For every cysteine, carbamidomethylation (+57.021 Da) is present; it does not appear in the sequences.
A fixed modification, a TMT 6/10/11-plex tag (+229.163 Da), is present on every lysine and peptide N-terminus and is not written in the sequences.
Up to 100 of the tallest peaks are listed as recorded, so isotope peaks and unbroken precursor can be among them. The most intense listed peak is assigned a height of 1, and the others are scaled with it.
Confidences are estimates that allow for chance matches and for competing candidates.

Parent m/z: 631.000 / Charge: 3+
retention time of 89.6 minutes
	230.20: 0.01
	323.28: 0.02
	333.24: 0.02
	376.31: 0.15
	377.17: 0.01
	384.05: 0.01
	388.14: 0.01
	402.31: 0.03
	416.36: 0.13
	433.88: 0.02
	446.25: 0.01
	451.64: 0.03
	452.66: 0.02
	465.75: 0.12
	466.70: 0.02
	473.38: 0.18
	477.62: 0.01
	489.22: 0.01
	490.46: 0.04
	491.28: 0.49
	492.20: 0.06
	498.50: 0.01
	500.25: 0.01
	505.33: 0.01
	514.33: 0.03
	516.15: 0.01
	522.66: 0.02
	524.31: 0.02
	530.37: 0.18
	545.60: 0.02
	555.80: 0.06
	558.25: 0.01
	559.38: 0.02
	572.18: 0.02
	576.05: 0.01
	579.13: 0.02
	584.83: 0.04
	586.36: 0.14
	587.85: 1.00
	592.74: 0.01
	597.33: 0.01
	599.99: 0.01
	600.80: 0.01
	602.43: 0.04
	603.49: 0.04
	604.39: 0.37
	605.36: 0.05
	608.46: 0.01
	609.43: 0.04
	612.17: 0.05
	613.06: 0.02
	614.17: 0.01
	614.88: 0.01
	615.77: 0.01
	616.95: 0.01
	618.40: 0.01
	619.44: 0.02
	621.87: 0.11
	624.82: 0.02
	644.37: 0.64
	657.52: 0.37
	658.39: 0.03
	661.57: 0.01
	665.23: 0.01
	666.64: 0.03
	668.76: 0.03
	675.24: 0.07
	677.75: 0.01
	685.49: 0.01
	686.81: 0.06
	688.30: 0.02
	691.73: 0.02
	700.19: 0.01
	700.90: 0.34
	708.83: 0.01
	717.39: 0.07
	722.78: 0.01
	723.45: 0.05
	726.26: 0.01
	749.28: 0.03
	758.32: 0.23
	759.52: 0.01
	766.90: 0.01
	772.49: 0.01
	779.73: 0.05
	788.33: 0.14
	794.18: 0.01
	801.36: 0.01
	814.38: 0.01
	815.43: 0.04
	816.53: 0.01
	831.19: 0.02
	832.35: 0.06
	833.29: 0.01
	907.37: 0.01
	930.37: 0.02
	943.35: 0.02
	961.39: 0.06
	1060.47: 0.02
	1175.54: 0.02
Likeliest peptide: M(+15.99)HMWVEDLLDK - 50% or MHM(+15.99)WVEDLLDK - 50%
Same sequence; the site is what is uncertain.
Protein match: Prenylcysteine oxidase 1 (Pcyox1, Q9CQF9)
Peak identities (first sequence):
376.31 → y1+
491.28 → y2+
604.39 → y3+
717.39 → y4+
832.35 → y5+
961.39 → y6+
1060.47 → y7+
514.33 → b2+
831.19 → b4+
416.36 → b4++
930.37 → b5+
465.75 → b5++
530.37 → b6++
587.85 → b7++
644.37 → b8++
700.90 → b9++
473.38 → y2-H2O+
586.36 → y3-H2O+
815.43 → y5-NH3+
758.32 → b10++ or y10++
492.20 → y2+ 13C
605.36 → y3+ 13C
816.53 → y5-NH3+ 13C
833.29 → y5+ 13C

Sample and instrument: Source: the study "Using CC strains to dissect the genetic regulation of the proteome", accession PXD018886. The material is from Mus musculus. Sample conditions: material: liver; strain: Collaborative Cross inbred strains (mixed); mixed: 10 Collaborative Cross mice of both sexes plus pooled reference channel. Cleavage enzyme: trypsin. Which instrument and fragmentation? Orbitrap Fusion Lumos and CID. Low-resolution MS/MS; allow 0.5 m/z on fragment masses.